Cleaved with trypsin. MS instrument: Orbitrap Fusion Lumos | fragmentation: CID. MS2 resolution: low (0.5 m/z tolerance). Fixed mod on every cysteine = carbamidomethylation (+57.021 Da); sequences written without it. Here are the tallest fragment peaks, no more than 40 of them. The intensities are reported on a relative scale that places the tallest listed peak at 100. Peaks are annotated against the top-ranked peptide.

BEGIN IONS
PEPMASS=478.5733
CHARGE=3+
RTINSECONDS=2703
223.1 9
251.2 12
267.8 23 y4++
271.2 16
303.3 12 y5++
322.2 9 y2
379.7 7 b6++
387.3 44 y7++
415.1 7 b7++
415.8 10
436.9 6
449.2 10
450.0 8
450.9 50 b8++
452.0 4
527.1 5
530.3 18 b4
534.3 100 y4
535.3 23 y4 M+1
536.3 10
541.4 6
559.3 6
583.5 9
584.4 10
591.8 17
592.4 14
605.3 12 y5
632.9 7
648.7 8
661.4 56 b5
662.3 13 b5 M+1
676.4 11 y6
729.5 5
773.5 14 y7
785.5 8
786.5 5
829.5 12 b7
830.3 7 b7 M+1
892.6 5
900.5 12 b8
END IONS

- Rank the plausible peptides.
  1. RLMEMPAAPDFR, probability 0.99

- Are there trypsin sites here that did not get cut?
  Yes; the enzyme missed 1, after R1.